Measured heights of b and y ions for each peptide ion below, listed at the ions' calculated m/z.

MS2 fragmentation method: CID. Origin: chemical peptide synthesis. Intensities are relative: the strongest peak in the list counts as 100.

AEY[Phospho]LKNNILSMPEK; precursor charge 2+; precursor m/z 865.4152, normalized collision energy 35
(276.155, 20%) [y2] (373.208, 100%) [y3] (409.228, 3%) [y7²⁺] (444.117, 66%) [b3] (457.194, 2%) [b7²⁺] (466.250, 1%) [y8²⁺] (504.249, 29%) [y4] (513.736, 4%) [b8²⁺]
(523.271, 4%) [y9²⁺] (557.201, 29%) [b4] (587.318, 8%) [y10²⁺] (591.281, 56%) [y5] (613.794, 6%) [b10²⁺] (643.860, 1%) [y11²⁺] (679.315, 2%) [b11²⁺] (685.296, 15%) [b5]
(704.365, 62%) [y6] (727.841, 3%) [b12²⁺] (765.375, 71%) [y12²⁺] (792.362, 5%) [b13²⁺] (799.339, 15%) [b6] (817.449, 10%) [y7] (829.897, 11%) [y13²⁺] (913.382, 8%) [b7]
(931.492, 22%) [y8] (1026.466, 72%) [b8] (1045.535, 69%) [y9] (1139.550, 35%) [b9] (1173.630, 50%) [y10] (1226.582, 14%) [b10] (1286.714, 18%) [y11] (1357.622, 52%) [b11]
(1454.675, 1%) [b12] (1529.743, 2%) [y12] (1583.718, 12%) [b13]

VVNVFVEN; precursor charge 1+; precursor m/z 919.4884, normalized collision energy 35
(313.187, 4%) [b3] (361.172, 5%) [y3] (412.255, 6%) [b4] (508.240, 13%) [y4] (559.324, 50%) [b5] (607.309, 8%) [y5] (658.392, 84%) [b6] (721.352, 13%) [y6]
(787.435, 100%) [b7] (820.420, 4%) [y7]

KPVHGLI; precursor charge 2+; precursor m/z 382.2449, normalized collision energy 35
(132.102, 16%) [y1] (226.155, 6%) [b2] (245.186, 6%) [y2] (260.156, 4%) [b5²⁺] (302.207, 50%) [y3] (316.698, 100%) [b6²⁺] (318.197, 3%) [y6²⁺] (325.223, 12%) [b3]
(439.266, 12%) [y4] (462.282, 15%) [b4] (519.304, 11%) [b5] (538.335, 5%) [y5] (632.388, 32%) [b6] (635.388, 22%) [y6]